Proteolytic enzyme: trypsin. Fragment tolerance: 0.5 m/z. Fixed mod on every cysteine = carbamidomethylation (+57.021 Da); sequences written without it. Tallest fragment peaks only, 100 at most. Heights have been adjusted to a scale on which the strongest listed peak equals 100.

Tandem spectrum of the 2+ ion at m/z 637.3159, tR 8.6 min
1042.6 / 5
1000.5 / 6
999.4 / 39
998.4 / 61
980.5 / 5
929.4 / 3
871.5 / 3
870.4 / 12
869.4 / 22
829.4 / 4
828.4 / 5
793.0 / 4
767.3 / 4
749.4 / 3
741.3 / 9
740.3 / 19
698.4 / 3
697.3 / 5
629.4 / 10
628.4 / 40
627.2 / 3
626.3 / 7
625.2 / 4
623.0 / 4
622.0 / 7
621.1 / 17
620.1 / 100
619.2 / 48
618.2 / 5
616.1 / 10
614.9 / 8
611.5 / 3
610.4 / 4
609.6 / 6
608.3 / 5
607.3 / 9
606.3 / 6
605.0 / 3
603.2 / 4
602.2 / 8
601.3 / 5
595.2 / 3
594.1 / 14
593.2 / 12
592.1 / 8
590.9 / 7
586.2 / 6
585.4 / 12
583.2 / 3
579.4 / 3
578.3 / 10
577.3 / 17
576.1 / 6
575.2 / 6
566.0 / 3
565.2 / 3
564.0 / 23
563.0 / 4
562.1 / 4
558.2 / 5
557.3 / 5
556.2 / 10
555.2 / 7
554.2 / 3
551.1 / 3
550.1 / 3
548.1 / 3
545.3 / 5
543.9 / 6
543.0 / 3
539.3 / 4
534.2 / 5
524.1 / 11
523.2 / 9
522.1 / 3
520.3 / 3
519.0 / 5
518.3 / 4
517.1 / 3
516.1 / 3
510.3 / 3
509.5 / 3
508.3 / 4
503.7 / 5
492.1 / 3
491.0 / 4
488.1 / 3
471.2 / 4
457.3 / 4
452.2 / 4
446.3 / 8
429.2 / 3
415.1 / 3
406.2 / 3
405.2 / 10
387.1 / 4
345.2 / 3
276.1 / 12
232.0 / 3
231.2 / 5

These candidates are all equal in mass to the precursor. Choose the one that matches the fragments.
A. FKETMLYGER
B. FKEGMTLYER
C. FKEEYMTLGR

Option C, FKEEYMTLGR. b and y ion matches: 8 for A, 7 for B and 18 for C.

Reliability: 99%
Peak labels: 276.1: b2 | 345.2: y3 | 387.1: b3-H2O | 405.2: b3 | 406.2: b3 M+1 | 429.2: y4-NH3 | 446.3: y4 | 534.2: b4 | 564.0: y9(2+) | 577.3: y5 | 628.4: precursor-H2O(2+) | 697.3: b5 | 740.3: y6 | 741.3: y6 M+1 | 828.4: b6 | 869.4: y7 | 870.4: y7 M+1 | 929.4: b7 | 980.5: y8-H2O | 998.4: y8 | 999.4: y8 M+1 | 1042.6: b8